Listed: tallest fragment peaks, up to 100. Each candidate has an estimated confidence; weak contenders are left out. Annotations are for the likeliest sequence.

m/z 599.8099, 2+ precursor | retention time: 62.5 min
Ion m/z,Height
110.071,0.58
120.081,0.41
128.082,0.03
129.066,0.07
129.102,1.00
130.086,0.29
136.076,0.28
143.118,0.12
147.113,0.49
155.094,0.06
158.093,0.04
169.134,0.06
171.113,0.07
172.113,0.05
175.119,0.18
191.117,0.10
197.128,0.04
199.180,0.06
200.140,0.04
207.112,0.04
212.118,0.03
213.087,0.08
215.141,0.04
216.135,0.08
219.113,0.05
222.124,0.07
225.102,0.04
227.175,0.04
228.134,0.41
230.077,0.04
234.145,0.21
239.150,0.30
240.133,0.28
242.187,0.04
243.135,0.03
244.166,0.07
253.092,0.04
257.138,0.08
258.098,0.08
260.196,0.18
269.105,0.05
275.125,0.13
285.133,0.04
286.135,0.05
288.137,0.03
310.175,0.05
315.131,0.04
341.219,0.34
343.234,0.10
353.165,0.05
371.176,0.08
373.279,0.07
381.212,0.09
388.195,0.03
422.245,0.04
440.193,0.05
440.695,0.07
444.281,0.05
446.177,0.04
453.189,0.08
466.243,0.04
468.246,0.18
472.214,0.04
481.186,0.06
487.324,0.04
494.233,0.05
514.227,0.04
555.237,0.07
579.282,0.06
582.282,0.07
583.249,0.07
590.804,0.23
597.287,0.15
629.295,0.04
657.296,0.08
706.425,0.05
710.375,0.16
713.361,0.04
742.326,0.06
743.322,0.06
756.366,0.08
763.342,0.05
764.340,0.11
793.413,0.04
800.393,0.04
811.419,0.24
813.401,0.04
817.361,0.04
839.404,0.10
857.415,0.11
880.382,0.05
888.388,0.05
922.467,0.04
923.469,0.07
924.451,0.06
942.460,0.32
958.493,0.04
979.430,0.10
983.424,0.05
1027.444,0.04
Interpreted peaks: 129.102 is y1-18, 147.113 is y1, 120.081 is imm F, 942.460 is y8, 239.150 is b2-18, 130.086 is y1-17, 240.133 is b2-17, 811.419 is y7, 590.804 is parent-18^2, 234.145 is y2, 468.246 is y4, 710.375 is y6, 597.287 is y5, 381.212 is y3, 371.176 is b3-17, 216.135 is y2-18, 924.451 is y8-18, 579.282 is y5-18, 793.413 is y7-18, 800.393 is b7-18, 713.361 is b6-18
Candidate sequences:
1) QKMTLESFSK (99%)
Molecular formula: C52H87N13O17S | Monoisotopic mass: 1197.6064 Da | Precursor error: -0.9 ppm | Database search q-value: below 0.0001 | Residues whose order the peaks leave open: Q1-K2
Likely also present: GAIDHYVTPVK, charge 2, m/z 600.32; its peaks: 129.066 is b2, 343.234 is y3, 444.281 is y4, 494.233 is b5, 657.296 is b6, 756.366 is b7, 857.415 is b8, 958.493 is y8

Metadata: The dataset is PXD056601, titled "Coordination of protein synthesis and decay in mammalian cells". organism=Mus musculus. Protein digestion was performed with trypsin. Fragment spectra were generated by HCD and measured on Orbitrap Exploris 480.